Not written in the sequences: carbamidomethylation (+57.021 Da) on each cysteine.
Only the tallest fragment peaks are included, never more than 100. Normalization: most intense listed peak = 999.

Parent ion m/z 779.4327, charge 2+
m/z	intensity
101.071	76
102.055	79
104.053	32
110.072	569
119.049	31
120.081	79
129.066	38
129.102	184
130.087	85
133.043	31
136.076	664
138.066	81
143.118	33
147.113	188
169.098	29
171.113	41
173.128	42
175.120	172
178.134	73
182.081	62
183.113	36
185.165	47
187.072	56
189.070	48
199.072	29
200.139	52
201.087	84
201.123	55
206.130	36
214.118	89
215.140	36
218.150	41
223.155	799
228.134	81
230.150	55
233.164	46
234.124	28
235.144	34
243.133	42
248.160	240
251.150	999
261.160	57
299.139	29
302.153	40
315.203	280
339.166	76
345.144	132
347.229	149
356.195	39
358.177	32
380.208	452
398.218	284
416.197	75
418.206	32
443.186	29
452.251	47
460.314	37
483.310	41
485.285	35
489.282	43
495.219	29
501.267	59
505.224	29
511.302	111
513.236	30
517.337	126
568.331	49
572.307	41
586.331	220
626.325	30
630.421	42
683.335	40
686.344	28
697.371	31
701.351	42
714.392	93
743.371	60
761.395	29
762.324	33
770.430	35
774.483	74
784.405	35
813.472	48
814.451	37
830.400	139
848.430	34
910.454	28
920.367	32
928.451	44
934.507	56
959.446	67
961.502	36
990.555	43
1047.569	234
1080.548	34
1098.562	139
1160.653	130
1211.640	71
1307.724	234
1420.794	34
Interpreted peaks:
ion	m/z
imm E	102.055
imm H	110.072
imm F	120.081
y1-H2O	129.102
y1-NH3	130.087
int. IG-CO	143.118
y1	147.113
int. IG	171.113
int. SL-CO	173.128
int. SL-H2O	183.113
int. EG	187.072
int. SL	201.123
a2	223.155
y2-H2O	230.150
int. LF-CO	233.164
y2	248.160
b2	251.150
int. LF	261.160
y3	347.229
b3-H2O	380.208
b3	398.218
y4	460.314
a4	483.310
b4	511.302
y5	517.337
b5	568.331
y6	630.421
b14-H2O++	697.371
p-H2O++	770.430
y8	774.483
b7	784.405
b9-H2O	910.454
b9	928.451
y10	990.555
y11	1047.569
b11-H2O	1080.548
b11	1098.562
y12	1160.653
b12	1211.640
y13	1307.724
y14	1420.794
Top candidate: HLFIGSEGSLGIVTK, very strong
PTMs: none
Elemental formula: C71H116N18O21
Calculated monoisotopic mass: 1556.8562 Da
Mass error: -3.5 ppm
Backbone bonds with an ion: 12 of 14
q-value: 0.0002
Observed mass: 1556.851 Da

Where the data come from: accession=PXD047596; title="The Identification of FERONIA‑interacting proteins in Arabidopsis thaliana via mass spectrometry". Sample source (organism): Arabidopsis thaliana. The digesting enzyme was trypsin. The mass spectrometer used was Q Exactive HF-X, with HCD as the fragmentation method.